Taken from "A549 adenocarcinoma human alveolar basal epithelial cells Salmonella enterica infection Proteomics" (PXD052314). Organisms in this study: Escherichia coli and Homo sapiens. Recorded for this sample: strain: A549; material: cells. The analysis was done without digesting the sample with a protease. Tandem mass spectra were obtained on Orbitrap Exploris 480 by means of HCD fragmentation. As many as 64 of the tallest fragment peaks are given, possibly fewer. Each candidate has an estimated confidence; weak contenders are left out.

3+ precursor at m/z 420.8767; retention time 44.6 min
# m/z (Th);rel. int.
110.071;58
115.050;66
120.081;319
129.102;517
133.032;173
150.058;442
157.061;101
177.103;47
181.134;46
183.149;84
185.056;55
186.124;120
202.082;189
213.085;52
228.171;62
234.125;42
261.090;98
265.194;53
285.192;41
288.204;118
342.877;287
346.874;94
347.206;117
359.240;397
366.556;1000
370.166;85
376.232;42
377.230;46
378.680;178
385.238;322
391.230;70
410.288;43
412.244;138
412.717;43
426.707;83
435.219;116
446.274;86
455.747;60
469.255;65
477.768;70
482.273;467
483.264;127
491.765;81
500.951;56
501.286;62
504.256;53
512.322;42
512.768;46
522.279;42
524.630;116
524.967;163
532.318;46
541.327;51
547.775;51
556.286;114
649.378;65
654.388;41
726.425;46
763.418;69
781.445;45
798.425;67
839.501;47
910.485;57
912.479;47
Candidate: SNFNHRLLEM, probability 99%
Modifications: none
Precursor error: +0.1 ppm
Share of listed intensity explained: 25%
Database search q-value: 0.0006
Measured neutral mass: 1259.608 Da
Ions assigned: {"y1+": 150.058, "y6+": 798.425, "y7+": 912.479, "b2+": 202.082, "b6++": 378.680, "b7++": 435.219, "b8++": 491.765, "b9++": 556.286, "y2-H2O+": 261.090, "b2-NH3+": 185.056, "b6-NH3++": 370.166, "b7-NH3++": 426.707, "b9-NH3++": 547.775, "internal RLLE": 512.322, "imm H": 110.071, "imm F": 120.081}